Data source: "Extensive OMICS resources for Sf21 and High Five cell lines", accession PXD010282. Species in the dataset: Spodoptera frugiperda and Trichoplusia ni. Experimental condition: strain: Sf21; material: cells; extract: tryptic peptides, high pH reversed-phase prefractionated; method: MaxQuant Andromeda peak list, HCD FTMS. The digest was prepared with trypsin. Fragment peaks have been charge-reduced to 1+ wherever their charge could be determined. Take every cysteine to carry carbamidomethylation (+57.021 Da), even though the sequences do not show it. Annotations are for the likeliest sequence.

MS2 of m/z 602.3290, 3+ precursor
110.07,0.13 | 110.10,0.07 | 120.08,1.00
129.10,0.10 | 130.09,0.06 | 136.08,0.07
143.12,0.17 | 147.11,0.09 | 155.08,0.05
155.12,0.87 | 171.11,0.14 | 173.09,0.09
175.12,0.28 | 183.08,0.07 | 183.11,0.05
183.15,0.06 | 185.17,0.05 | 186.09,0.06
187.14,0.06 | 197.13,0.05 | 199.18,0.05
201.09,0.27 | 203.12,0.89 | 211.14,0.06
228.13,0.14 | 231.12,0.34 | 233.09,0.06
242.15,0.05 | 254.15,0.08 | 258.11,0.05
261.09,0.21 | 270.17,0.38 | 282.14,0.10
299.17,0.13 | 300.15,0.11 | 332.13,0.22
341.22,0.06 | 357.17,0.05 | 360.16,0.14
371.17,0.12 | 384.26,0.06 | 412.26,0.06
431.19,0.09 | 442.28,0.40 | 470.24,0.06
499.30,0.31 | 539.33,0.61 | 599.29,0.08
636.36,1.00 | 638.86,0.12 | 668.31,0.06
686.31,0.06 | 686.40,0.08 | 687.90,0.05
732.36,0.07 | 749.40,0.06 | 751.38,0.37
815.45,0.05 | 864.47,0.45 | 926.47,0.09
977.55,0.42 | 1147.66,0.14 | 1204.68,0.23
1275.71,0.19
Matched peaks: 110.07 (Imm-H), 143.12 (internal-AV-CO), 155.08 (internal-GP), 171.11 (internal-AV), 173.09 (internal-EA-CO), 175.12 (y1+), 183.08 (internal-EA-H2O), 186.09 (internal-AGG), 201.09 (internal-EA), 203.12 (a2+), 228.13 (internal-VAG), 231.12 (b2+), 233.09 (internal-ME-CO), 242.15 (internal-AVA), 261.09 (internal-ME), 299.17 (internal-AVAG), 332.13 (internal-MEA), 341.22 (internal-GGLL), 360.16 (b3+), 431.19 (b4+), 442.28 (y4+), 499.30 (y5+), 636.36 (y6+), 687.90 (y14++), 751.38 (y7+), 864.47 (y8+), 977.55 (y9+), 1147.66 (y11+), 1204.68 (y12+), 1275.71 (y13+)
Candidate: VMEAVAGGLLLDHGPGLR
Estimated probability: 99%
Modified residues: none | Calculated monoisotopic mass: 1803.9665 Da | Mass error: -0.8 ppm | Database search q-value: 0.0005